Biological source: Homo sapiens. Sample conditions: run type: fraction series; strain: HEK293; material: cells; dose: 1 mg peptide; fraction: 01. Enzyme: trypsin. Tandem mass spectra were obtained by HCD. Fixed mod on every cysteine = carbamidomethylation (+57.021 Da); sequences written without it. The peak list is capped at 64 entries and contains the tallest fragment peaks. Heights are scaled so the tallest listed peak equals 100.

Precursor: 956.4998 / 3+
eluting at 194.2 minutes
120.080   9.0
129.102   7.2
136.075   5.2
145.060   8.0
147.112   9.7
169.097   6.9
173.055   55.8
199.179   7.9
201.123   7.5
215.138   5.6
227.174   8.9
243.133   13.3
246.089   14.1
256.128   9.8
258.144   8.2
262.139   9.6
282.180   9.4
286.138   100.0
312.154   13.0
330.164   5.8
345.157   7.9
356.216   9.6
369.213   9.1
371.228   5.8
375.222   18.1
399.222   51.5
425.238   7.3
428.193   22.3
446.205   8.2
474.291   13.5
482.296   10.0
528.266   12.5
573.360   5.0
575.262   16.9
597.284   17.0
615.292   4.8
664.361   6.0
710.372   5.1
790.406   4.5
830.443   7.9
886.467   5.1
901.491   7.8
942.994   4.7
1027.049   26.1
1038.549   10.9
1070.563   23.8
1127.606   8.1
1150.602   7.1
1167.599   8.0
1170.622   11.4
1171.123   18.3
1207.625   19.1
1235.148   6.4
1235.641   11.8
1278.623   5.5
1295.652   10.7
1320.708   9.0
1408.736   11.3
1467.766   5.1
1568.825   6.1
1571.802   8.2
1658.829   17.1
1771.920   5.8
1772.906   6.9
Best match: (+43.01)-ELLESISPALLSYLQEHAQEVVLDK
P(correct): 99%
Alternatives: none in contention
Precursor mass error: -6.6 ppm
Cleavages seen: 21 of 24
From protein: Pumilio homolog 3 (PUM3, Q15397)
Observed mass: 2866.478 Da
What each peak is:
120.080   9.0 (?)
129.102   7.2 (y1-H2O)
136.075   5.2 (Imm-Y)
145.060   8.0 (a1)
147.112   9.7 (y1)
169.097   6.9 (internal PA)
173.055   55.8 (b1)
199.179   7.9 (internal LL-CO)
201.123   7.5 (internal SI)
215.138   5.6 (internal LE-CO)
227.174   8.9 (internal LL)
243.133   13.3 (internal LE)
246.089   14.1 (?)
256.128   9.8 (internal SPA)
258.144   8.2 (a2)
262.139   9.6 (y2)
282.180   9.4 (internal PAL)
286.138   100.0 (b2)
312.154   13.0 (internal LES-H2O)
330.164   5.8 (internal LES)
345.157   7.9 (?)
356.216   9.6 (internal LLE)
369.213   9.1 (internal ISPA)
371.228   5.8 (a3)
375.222   18.1 (y3)
399.222   51.5 (b3)
425.238   7.3 (?)
428.193   22.3 (?)
446.205   8.2 (?)
474.291   13.5 (y4)
482.296   10.0 (internal PALLS)
528.266   12.5 (b4)
573.360   5.0 (y5)
575.262   16.9 (?)
597.284   17.0 (b5-H2O)
615.292   4.8 (b5)
664.361   6.0 (?)
710.372   5.1 (b6-H2O)
790.406   4.5 (?)
830.443   7.9 (?)
886.467   5.1 (y15^2)
901.491   7.8 (y8)
942.994   4.7 (y16^2)
1027.049   26.1 (y18^2)
1038.549   10.9 (y9)
1070.563   23.8 (y19^2)
1127.606   8.1 (?)
1150.602   7.1 (?)
1167.599   8.0 (y10)
1170.622   11.4 (y21^2)
1171.123   18.3 (y21^2 M+1)
1207.625   19.1 (?)
1235.148   6.4 (y22^2)
1235.641   11.8 (y22^2 M+1)
1278.623   5.5 (y11-NH3)
1295.652   10.7 (y11)
1320.708   9.0 (?)
1408.736   11.3 (y12)
1467.766   5.1 (?)
1568.825   6.1 (?)
1571.802   8.2 (y13)
1658.829   17.1 (y14)
1771.920   5.8 (y15)
1772.906   6.9 (?)